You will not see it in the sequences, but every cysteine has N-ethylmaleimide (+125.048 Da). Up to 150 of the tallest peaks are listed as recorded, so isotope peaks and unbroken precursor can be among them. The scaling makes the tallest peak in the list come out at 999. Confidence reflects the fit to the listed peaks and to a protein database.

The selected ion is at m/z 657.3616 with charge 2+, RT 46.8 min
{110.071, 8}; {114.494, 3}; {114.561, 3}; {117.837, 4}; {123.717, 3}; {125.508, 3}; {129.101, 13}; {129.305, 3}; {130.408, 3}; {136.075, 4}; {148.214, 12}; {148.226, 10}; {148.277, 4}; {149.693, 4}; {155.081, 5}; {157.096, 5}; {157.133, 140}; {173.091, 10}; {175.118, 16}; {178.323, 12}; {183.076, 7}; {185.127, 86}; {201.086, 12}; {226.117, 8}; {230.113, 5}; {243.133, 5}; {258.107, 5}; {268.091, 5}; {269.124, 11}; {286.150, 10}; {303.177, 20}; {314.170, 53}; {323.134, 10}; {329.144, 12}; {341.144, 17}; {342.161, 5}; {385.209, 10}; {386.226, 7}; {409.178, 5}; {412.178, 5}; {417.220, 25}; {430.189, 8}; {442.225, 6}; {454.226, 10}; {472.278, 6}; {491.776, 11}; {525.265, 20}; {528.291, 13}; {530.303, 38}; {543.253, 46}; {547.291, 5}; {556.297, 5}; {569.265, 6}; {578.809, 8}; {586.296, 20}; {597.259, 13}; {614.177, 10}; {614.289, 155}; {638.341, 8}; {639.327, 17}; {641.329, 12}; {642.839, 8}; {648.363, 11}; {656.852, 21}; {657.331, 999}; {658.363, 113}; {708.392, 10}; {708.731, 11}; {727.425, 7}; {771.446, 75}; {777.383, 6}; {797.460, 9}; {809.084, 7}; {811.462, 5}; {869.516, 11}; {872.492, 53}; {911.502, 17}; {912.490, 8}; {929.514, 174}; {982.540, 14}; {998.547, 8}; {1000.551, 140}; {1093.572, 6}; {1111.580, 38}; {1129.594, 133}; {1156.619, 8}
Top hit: AIEAGTIQLNGAR, 0.99
Theoretical neutral mass: 1312.7099 Da
Error: -1.0 ppm
Backbone bonds with an ion: 9 of 12
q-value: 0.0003
Peak identities: a2 157.133 | internal EA-CO 173.091 | y1 175.118 | internal EA-H2O 183.076 | b2 185.127 | internal EA 201.086 | internal AGT 230.113 | internal IE 243.133 | internal EAG 258.107 | y3-NH3 286.150 | y3 303.177 | b3 314.170 | b4 385.209 | y7²⁺ 386.226 | y4 417.220 | b5 442.225 | y10-H2O²⁺ 491.776 | b6-H2O 525.265 | y5 530.303 | y11-H2O²⁺ 556.297 | y6-NH3 641.329 | y7 771.446 | y8 872.492 | y9-H2O 911.502 | y9-NH3 912.490 | y9 929.514 | y10-H2O 982.540 | y10 1000.551 | y11-H2O 1111.580 | y11 1129.594

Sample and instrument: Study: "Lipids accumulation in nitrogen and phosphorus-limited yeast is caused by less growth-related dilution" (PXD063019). Species in the dataset: Yarrowia lipolytica and Rhodotorula toruloides. Sample details: strain: IFO0880; material: cells; method: label-free data-dependent acquisition, Orbitrap Fusion Lumos. The protein sample was treated with trypsin for digestion. Fragmentation | HCD.